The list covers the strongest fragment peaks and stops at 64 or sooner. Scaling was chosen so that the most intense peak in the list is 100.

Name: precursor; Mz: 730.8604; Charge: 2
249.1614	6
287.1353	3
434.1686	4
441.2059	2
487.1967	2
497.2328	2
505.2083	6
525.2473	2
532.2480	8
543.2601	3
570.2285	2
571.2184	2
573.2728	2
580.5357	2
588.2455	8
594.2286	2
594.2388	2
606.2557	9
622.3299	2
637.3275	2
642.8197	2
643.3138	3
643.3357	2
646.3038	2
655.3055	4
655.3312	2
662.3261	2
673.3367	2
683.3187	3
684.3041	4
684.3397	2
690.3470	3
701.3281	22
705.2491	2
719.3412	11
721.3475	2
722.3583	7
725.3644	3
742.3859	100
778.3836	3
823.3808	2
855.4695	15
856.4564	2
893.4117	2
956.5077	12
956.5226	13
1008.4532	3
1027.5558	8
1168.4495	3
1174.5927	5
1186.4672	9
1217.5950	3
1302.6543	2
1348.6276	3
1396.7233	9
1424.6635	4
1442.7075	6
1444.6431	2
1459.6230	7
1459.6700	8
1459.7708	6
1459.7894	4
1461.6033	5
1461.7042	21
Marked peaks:
b3: 287.1353
b4: 434.1686
b5-H2O: 487.1967
b5: 505.2083
y5: 532.2480
b6-H2O: 588.2455
b6: 606.2557
y12-H2O²⁺: 642.8197
y12-NH3²⁺: 643.3138
b7-H2O: 701.3281
b7: 719.3412
y7-NH3: 725.3644
y7: 742.3859
y8: 855.4695
y9: 956.5226
y10: 1027.5558
y11: 1174.5927
y12: 1302.6543
Possible peptides:
1. TGQM(+15.99)ATIPIGDQGR [99%]
Chemical formula: C59H101N19O22S
Intensity explained: 55%
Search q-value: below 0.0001

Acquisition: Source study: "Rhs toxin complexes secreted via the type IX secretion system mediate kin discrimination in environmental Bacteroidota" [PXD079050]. Species: Chryseobacterium nematophagum. The sample was digested using trypsin. Instrument used: timsTOF HT.